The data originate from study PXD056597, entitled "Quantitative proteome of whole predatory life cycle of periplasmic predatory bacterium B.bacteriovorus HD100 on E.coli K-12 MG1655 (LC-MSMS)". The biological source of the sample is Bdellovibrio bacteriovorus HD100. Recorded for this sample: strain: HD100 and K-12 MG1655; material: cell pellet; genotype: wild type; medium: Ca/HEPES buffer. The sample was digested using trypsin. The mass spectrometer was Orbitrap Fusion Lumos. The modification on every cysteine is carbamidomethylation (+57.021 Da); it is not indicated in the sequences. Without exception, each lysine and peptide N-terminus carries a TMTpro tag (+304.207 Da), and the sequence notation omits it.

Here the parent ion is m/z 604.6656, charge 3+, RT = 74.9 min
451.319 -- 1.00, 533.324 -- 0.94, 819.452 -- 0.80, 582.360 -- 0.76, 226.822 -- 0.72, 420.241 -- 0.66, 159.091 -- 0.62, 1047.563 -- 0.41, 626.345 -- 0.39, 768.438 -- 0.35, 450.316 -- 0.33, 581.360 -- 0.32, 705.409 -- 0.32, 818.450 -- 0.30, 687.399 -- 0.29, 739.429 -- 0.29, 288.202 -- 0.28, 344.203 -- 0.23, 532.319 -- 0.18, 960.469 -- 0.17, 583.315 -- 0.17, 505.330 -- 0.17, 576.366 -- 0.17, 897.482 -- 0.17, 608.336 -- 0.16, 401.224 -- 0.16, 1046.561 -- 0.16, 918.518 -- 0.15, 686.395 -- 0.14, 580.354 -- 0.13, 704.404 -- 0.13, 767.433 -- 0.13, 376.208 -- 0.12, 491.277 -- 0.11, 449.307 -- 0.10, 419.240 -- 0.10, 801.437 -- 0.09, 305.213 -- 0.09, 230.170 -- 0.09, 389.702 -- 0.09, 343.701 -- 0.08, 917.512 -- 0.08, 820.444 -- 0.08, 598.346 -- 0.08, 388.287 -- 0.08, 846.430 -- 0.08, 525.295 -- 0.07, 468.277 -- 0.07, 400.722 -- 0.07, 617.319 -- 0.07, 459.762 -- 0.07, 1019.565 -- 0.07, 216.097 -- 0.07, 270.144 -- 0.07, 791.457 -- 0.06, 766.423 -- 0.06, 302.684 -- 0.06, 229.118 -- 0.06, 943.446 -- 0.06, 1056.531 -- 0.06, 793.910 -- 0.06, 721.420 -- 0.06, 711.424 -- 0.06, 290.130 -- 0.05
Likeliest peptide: YGTILNDNTLDIR (confidence 65%); else YGTIINDNTLDIR (confidence 25%)
I/L variants: identical fragment masses.
Neutral mass: 1810.975 Da
Ion assignments under the best match:
451.319 -- 1.00 <?>, 533.324 -- 0.94 <?>, 819.452 -- 0.80 <?>, 582.360 -- 0.76 <?>, 226.822 -- 0.72 <?>, 420.241 -- 0.66 <?>, 159.091 -- 0.62 <?>, 1047.563 -- 0.41 <?>, 626.345 -- 0.39 <b3>, 768.438 -- 0.35 <?>, 450.316 -- 0.33 <?>, 581.360 -- 0.32 <?>, 705.409 -- 0.32 <?>, 818.450 -- 0.30 <?>, 687.399 -- 0.29 <?>, 739.429 -- 0.29 <b4>, 288.202 -- 0.28 <y2>, 344.203 -- 0.23 <?>, 532.319 -- 0.18 <?>, 960.469 -- 0.17 <y8>, 583.315 -- 0.17 <?>, 505.330 -- 0.17 <?>, 576.366 -- 0.17 <?>, 897.482 -- 0.17 <?>, 608.336 -- 0.16 <b3-H2O>, 401.224 -- 0.16 <?>, 1046.561 -- 0.16 <?>, 918.518 -- 0.15 <?>, 686.395 -- 0.14 <?>, 580.354 -- 0.13 <?>, 704.404 -- 0.13 <?>, 767.433 -- 0.13 <?>, 376.208 -- 0.12 <?>, 491.277 -- 0.11 <?>, 449.307 -- 0.10 <?>, 419.240 -- 0.10 <?>, 801.437 -- 0.09 <?>, 305.213 -- 0.09 <whole tag>, 230.170 -- 0.09 <?>, 389.702 -- 0.09 <?>, 343.701 -- 0.08 <?>, 917.512 -- 0.08 <?>, 820.444 -- 0.08 <?>, 598.346 -- 0.08 <a3>, 388.287 -- 0.08 <?>, 846.430 -- 0.08 <y7>, 525.295 -- 0.07 <b2>, 468.277 -- 0.07 <b1>, 400.722 -- 0.07 <?>, 617.319 -- 0.07 <?>, 459.762 -- 0.07 <?>, 1019.565 -- 0.07 <?>, 216.097 -- 0.07 <?>, 270.144 -- 0.07 <?>, 791.457 -- 0.06 <?>, 766.423 -- 0.06 <?>, 302.684 -- 0.06 <?>, 229.118 -- 0.06 <?>, 943.446 -- 0.06 <y8-NH3>, 1056.531 -- 0.06 <y9-NH3>, 793.910 -- 0.06 <?>, 721.420 -- 0.06 <b4-H2O>, 711.424 -- 0.06 <?>, 290.130 -- 0.05 <?>